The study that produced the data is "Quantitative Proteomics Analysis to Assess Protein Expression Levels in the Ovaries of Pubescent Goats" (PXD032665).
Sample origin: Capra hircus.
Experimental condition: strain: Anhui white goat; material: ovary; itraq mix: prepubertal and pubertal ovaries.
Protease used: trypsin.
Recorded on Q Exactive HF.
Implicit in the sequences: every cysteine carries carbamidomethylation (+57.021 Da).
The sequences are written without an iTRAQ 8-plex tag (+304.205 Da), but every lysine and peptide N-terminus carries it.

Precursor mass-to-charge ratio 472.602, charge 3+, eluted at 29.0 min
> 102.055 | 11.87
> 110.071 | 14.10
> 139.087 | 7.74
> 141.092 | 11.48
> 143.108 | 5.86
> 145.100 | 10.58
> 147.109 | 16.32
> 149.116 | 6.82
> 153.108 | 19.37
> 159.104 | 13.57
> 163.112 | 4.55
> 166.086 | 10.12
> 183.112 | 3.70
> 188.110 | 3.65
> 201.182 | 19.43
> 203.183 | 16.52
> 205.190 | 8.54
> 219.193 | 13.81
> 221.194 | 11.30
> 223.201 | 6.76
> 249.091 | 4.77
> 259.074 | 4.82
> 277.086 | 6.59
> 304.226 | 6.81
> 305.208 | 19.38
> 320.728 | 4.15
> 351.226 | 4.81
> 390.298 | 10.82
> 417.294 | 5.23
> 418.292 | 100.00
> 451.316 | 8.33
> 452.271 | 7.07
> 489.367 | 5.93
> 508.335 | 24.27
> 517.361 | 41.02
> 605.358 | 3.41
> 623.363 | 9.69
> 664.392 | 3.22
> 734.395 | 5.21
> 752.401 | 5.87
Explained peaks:
451.32  y(1)
508.34  y(2)
623.36  y(3)
752.40  y(4)
418.29  b(1)
517.36  b(2)
664.39  b(3)
605.36  y(3)-H2O
734.40  y(4)-H2O
390.30  a(1)
489.37  a(2)
102.06  Imm-E
305.21  intact tag
Rank 1: LVM[Oxidation]EDGK, probability 99%
Explained intensity: 50%
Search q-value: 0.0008
Residues the ladder does not order: none